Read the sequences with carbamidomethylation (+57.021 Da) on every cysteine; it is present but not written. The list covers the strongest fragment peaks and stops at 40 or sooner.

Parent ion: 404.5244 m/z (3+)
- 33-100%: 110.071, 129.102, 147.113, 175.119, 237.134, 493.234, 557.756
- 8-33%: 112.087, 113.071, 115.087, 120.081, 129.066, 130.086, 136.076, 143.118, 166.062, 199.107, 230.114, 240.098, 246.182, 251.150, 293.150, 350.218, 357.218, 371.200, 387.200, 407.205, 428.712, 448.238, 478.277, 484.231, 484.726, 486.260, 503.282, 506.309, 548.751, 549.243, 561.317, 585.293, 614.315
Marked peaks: [(110.071, "immonium H"), (112.087, "immonium R-NH3"), (175.119, "y1"), (199.107, "a2"), (293.150, "y4++"), (371.200, "y5++"), (428.712, "y6++"), (448.238, "y3"), (484.231, "y7-H2O++"), (484.726, "y7-NH3++"), (493.234, "y7++"), (548.751, "y8-H2O++"), (549.243, "y8-NH3++"), (557.756, "y8++"), (585.293, "y4")]
Interpretation: PEEDRHCIR
Certainty: 99%
Mods: only the fixed ones | Formula: C48H78N18O17S | Calculated monoisotopic mass: 1210.5513 Da | Error: +0.1 ppm | Explained intensity: 50% | Cleavages seen: 7 of 8 | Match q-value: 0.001 | Source protein: Importin-7 (IPO7, O95373) | Protein positions: 84-92 | Neutral mass: 1210.551 Da | Order not fixed by the main ion series: C7-I8

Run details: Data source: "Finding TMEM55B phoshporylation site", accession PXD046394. In terms of species, the sample is from Homo sapiens. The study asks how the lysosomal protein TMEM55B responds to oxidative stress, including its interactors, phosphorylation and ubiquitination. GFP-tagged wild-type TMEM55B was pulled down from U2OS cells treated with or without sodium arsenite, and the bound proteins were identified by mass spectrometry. The sample: strain: U2OS; material: cells; genotype: TMEM55B wild type-GFP expression (adenovirus); extract: GFP pull-down, gel band, chymotrypsin digest. Setup: Orbitrap Fusion Lumos, HCD.